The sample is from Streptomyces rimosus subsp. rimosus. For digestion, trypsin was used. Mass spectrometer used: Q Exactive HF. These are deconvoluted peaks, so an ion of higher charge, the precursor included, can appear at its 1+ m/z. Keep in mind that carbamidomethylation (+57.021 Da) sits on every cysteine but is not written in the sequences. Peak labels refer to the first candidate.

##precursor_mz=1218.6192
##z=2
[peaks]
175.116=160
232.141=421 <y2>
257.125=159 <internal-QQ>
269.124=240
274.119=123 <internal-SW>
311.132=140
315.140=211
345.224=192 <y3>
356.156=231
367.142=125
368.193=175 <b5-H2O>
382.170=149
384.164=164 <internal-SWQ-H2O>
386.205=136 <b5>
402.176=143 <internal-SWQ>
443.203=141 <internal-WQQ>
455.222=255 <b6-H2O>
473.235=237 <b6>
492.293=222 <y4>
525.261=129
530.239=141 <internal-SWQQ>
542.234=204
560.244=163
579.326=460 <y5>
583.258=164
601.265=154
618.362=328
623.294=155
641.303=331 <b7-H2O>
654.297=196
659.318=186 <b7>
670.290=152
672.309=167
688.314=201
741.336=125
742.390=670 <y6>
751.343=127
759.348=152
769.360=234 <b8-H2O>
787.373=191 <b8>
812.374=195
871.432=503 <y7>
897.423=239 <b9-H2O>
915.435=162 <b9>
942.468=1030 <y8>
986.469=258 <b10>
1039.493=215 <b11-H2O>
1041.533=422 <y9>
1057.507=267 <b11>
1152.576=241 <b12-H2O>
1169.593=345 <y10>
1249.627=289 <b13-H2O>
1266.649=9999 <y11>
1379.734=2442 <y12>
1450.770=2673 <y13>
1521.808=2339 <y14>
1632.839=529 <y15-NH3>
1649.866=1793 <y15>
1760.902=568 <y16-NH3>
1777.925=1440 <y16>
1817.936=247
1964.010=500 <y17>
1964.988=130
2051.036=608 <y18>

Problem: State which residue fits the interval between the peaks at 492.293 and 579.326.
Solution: The distance between the peaks is 87.033, which fits the residue mass of serine (S), 87.032.

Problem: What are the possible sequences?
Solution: GAVSASWQQAALPQVAEYSFIGR, probability 99%

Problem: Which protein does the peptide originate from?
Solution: Secreted protein (SRIMR7_38475, A0ABY3ZCP7), residues 288 to 310.